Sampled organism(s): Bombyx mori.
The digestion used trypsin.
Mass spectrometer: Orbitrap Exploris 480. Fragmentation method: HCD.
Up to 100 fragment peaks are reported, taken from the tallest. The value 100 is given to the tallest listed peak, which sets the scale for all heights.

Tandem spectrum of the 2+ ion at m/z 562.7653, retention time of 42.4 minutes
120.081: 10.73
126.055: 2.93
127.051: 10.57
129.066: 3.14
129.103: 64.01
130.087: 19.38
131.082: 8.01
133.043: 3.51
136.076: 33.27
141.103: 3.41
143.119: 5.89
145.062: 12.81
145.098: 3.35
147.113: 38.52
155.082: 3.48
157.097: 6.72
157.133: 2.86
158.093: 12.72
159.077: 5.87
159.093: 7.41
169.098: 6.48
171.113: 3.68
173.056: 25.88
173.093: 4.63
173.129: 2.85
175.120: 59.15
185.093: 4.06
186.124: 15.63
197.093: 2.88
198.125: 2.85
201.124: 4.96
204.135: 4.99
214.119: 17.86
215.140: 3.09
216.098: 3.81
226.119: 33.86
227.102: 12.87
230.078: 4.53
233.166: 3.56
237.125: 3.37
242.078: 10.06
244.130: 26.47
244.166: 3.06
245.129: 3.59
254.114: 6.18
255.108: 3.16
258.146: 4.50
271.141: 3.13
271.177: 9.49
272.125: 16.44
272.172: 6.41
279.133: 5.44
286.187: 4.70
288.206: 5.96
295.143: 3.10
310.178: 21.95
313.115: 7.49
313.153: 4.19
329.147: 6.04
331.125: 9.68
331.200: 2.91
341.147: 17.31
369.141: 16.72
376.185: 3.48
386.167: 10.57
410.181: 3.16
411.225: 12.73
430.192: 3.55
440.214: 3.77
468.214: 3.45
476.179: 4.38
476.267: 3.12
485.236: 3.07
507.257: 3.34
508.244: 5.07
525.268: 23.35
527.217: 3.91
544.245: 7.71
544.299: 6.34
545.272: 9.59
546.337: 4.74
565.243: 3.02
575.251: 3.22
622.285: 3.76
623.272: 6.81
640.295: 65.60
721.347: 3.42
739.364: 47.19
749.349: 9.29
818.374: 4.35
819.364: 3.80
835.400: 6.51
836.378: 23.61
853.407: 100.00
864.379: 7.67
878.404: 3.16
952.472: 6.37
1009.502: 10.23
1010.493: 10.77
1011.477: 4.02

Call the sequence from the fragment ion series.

The precursor sits at m/z 562.7653 with charge 2+, so the neutral mass is 1123.516 Da.

y ions in order from the C-terminus, measured from water plus a proton (19.018):
y1 147.113: +128.095 = K
y2 310.178: +163.065 = Y
y3 411.225: +101.047 = T
y4 525.268: +114.043 = N
y5 640.295: +115.027 = D
y6 739.364: +99.069 = V
y7 853.407: +114.043 = N
y8 952.472: +99.065 = V
y9 1009.502: +57.030 = G
MH+ minus the last y ion: 115.02 = D

b series from the N-terminal end, starting value H+ (1.007):
b2 173.056: +172.049 = a gap that could be D + G
b3 272.125: +99.069 = V
b4 386.167: +114.042 = N
b5 485.236: +99.069 = V

Result: DGVNVDNTYK, 1123.515 Da (calculated).

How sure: 0.99
Marked peaks: {"y7+": 853.41, "y5+": 640.30, "y1-H2O+": 129.10, "y6+": 739.36, "y1+": 147.11, "imm. Y": 136.08, "a3+": 244.13, "b2+": 173.06, "y7-NH3+": 836.38, "y4+": 525.27, "y2+": 310.18, "y1-NH3+": 130.09, "int. VN": 214.12, "b4-NH3+": 369.14, "b3+": 272.13, "int. VN-CO": 186.12, "a2+": 145.06, "y3+": 411.23, "b4+": 386.17, "y9+": 1009.50, "int. DNT": 331.13, "int. DNT-H2O": 313.12, "y5-NH3+": 623.27, "int. GV": 157.10, "y7-H2O+": 835.40, "y8+": 952.47, "b3-H2O+": 254.11, "int. NVD": 329.15, "y4-NH3+": 508.24, "int. DN": 230.08, "int. NT": 216.10, "y5-H2O+": 622.29, "int. VDNT": 430.19, "b5-NH3+": 468.21, "y6-H2O+": 721.35, "y4-H2O+": 507.26, "int. GVN": 271.14, "b5+": 485.24}